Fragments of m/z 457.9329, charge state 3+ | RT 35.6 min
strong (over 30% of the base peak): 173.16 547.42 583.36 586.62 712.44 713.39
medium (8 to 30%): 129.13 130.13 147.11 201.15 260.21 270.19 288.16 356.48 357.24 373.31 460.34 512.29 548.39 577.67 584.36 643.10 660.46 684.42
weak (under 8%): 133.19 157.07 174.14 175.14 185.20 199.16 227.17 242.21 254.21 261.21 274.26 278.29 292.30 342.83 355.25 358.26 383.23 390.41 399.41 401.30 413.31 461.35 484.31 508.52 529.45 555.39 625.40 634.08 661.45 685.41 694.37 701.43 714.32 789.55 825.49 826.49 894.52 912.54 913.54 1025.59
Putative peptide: SLRPEEISSIIK, confident, 99%
Formula: C60H106N16O20
Theoretical neutral mass: 1370.7769 Da
Bond coverage: 10 of 11
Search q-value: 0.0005
Taxon: Ruminiclostridium cellulolyticum
Neutral mass: 1370.777 Da
Termini: one end was not made by the enzyme
Explained peaks: 129.13 is y1-H2O+, 147.11 is y1+, 173.16 is a2+, 201.15 is b2+, 242.21 is y2-H2O+, 260.21 is y2+, 274.26 is y5++, 292.30 is b5++, 357.24 is b3+, 358.26 is b3+ iso1, 373.31 is y3+, 413.31 is b7++, 460.34 is y4+, 461.35 is y4+ iso1, 508.52 is y9++, 529.45 is y5-H2O+, 547.42 is y5+, 548.39 is y5+ iso1, 555.39 is a5+, 583.36 is b5+, 584.36 is b5+ iso1, 586.62 is y10++, 643.10 is y11++, 660.46 is y6+, 661.45 is y6+ iso1, 684.42 is a6+, 694.37 is b6-H2O+, 712.44 is b6+, 713.39 is b6+ iso1, 789.55 is y7+, 825.49 is b7+, 826.49 is b7+ iso1, 894.52 is b8-H2O+, 912.54 is b8+, 913.54 is b8+ iso1

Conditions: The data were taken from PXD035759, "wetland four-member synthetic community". The sample: organism: Ruminiclostridium cellulolyticum + Desulfovibrio vulgaris + Methanospirillum hungatei + Methanosaeta concilii; strain: H10 + Hildenborough + JF-1 + GP6; material: cells (quad-culture cell pellet); medium: modified VM medium with 10 g/L cellulose. Digest: trypsin. Mass spectrometer LTQ Orbitrap Elite, fragmentation HCD. Fragment m/z values are accurate only to about 0.5.